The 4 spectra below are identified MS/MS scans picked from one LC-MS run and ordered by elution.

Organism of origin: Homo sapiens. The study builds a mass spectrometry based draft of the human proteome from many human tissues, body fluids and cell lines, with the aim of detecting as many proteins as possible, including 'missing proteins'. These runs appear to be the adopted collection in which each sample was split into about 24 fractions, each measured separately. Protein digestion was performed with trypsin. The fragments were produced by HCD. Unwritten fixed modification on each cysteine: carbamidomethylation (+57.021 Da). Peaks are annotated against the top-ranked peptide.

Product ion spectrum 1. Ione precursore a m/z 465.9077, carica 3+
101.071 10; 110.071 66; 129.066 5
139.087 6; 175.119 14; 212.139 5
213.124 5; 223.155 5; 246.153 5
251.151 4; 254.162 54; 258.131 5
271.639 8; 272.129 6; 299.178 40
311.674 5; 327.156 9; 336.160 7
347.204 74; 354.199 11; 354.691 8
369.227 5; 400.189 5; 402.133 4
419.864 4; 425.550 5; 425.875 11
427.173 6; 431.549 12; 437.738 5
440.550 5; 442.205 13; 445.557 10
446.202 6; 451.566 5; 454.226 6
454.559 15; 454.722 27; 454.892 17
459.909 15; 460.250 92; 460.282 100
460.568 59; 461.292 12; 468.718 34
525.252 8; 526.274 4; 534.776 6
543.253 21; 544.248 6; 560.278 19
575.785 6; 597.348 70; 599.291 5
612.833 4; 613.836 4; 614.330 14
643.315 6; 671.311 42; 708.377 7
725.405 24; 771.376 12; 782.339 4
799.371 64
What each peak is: 101.071 (immonium Q), 110.071 (immonium H), 175.119 (y1), 223.155 (internal-HI-CO), 246.153 (y2), 251.151 (internal-HI), 272.129 (b4 2+), 299.178 (y5 2+), 327.156 (b5-H2O 2+), 336.160 (b5 2+), 347.204 (y3), 354.199 (y6-H2O 2+), 354.691 (y6-NH3 2+), 400.189 (b6 2+), 442.205 (b3), 459.909 (parent-H2O 3+), 468.718 (b7 2+), 526.274 (y9-NH3 2+), 534.776 (y9 2+), 543.253 (b4), 575.785 (b9 2+), 597.348 (y5), 643.315 (a5), 671.311 (b5), 708.377 (y6-NH3), 725.405 (y6), 771.376 (a6), 782.339 (b6-NH3), 799.371 (b6)
Suggested sequence: [Acetyl]-RENTQQHITAR (very high)
Cleavages seen: 9 of 10
Species: Homo sapiens
Measured neutral mass: 1394.701 Da
Order not shown by the fragments: R1-E2

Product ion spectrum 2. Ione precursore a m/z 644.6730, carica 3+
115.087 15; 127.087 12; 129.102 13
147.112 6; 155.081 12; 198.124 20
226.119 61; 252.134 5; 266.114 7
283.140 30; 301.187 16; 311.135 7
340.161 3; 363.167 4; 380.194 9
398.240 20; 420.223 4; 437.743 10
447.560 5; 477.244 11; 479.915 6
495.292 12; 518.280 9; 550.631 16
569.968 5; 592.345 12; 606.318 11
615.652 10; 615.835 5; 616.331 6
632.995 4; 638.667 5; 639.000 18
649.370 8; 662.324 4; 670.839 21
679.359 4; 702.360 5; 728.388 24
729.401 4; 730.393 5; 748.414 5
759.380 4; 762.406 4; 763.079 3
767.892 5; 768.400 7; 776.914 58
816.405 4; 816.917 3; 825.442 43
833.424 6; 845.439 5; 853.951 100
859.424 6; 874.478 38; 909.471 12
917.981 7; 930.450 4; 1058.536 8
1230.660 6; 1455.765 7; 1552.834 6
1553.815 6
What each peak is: 127.087 (internal-GP-CO), 129.102 (y1-H2O), 147.112 (y1), 155.081 (internal-GP), 198.124 (a2), 226.119 (b2), 252.134 (internal-GPP), 266.114 (b3-NH3), 283.140 (b3), 301.187 (y3), 340.161 (internal-PQGG), 363.167 (b4-NH3), 380.194 (b4), 398.240 (y4), 420.223 (internal-PPPQ), 437.743 (y9 2+), 477.244 (b5), 495.292 (y5), 550.631 (y17 3+), 592.345 (y6), 615.835 (y13 2+), 616.331 (y13 2+ iso1), 638.667 (parent-H2O 3+), 639.000 (parent-NH3 3+), 649.370 (y7), 662.324 (b14-NH3 2+), 670.839 (b14 2+), 702.360 (b7), 728.388 (y15 2+), 759.380 (b8), 767.892 (b16 2+), 768.400 (y16-NH3 2+), 776.914 (y16 2+), 816.405 (b9), 825.442 (y17 2+), 845.439 (y18-NH3 2+), 853.951 (y18 2+), 874.478 (y9), 909.471 (y19-NH3 2+), 917.981 (y19 2+), 930.450 (b10), 1058.536 (b11), 1230.660 (y13), 1455.765 (y15), 1552.834 (y16)
Suggested sequence: PQGPPPQGGNKPQGPPPPGK (very high)
Cleavages seen: 16 of 19
Measured neutral mass: 1930.997 Da
Order not shown by the fragments: P6-Q7, P12-Q13, P18-G19

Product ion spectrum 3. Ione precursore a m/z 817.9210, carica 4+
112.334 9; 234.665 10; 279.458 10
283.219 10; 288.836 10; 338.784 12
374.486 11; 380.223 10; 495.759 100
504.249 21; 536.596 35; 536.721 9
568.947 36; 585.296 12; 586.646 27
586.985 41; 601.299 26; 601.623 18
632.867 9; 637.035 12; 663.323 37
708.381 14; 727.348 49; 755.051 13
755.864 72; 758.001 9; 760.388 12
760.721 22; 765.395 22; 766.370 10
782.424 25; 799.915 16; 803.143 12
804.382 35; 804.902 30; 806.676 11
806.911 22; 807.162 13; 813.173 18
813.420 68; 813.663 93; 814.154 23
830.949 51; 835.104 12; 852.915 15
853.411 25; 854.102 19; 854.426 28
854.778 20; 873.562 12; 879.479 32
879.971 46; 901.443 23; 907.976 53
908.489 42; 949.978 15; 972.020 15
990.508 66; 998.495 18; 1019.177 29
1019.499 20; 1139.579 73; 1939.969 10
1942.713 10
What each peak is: 495.759 (y10 2+), 504.249 (b15 3+), 536.596 (b16 3+), 568.947 (b17 3+), 586.646 (y18 3+), 586.985 (y18 3+ iso1), 601.299 (b18 3+), 663.323 (b13 2+), 708.381 (y7), 727.348 (b14 2+), 755.864 (b15 2+), 765.395 (y8), 782.424 (y16 2+), 804.382 (b16 2+), 813.173 (parent-H2O 4+), 813.420 (parent-NH3 4+), 830.949 (y17 2+), 835.104 (b25 3+), 852.915 (b17 2+), 853.411 (b17 2+ iso1), 854.102 (b26 3+), 879.479 (y18 2+), 901.443 (b18 2+), 907.976 (y19 2+), 949.978 (b19 2+), 972.020 (y20 2+), 990.508 (y10), 998.495 (b20 2+), 1139.579 (b23 2+)
Suggested sequence: GRPQGPPQQGGHQQGPPPPPPGKPQGPPPQGGR at M+1 (high)
Cleavages seen: 11 of 32
Species: Homo sapiens
Measured neutral mass: 3267.655 Da (M+1 peak)
Order not shown by the fragments: G1-Q13, P21-K23, P24-Q25, P27-R33

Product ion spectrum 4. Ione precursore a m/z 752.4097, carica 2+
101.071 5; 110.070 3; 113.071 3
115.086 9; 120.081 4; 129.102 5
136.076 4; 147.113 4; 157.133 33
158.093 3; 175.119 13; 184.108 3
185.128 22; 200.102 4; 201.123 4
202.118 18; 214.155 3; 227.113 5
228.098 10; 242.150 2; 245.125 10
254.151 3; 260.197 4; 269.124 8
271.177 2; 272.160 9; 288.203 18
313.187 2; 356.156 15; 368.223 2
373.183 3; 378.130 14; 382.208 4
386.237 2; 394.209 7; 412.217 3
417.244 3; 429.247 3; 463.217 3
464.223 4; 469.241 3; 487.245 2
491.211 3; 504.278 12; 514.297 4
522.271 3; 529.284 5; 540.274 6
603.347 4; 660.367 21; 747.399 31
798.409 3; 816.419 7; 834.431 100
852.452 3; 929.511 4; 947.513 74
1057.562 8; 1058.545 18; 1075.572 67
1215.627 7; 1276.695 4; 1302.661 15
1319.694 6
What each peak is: 101.071 (immonium Q), 157.133 (a2), 158.093 (y1-NH3), 175.119 (y1), 185.128 (b2), 201.123 (internal-LS), 214.155 (internal-QL-CO), 227.113 (internal-SR[Deamidated]-H2O), 242.150 (internal-QL), 245.125 (internal-SR[Deamidated]), 254.151 (b3-H2O), 271.177 (y2-NH3), 272.160 (b3), 288.203 (y2), 373.183 (internal-SR[Deamidated]Q), 412.217 (b4-NH3), 417.244 (y3), 429.247 (b4), 504.278 (y4), 529.284 (y10-H2O 2+), 540.274 (b5-NH3), 603.347 (y5), 660.367 (y6), 747.399 (y7), 816.419 (y8-H2O), 834.431 (y8), 929.511 (y9-H2O), 947.513 (y9), 1057.562 (y10-H2O), 1058.545 (y10-NH3), 1075.572 (y10), 1215.627 (y11-NH3), 1302.661 (y12-NH3), 1319.694 (y12)
Suggested sequence: ALSR[Deamidated]QLSSGVSEIR (very high)
Cleavages seen: 12 of 13
Species: Homo sapiens
Measured neutral mass: 1502.805 Da
Order not shown by the fragments: A1-L2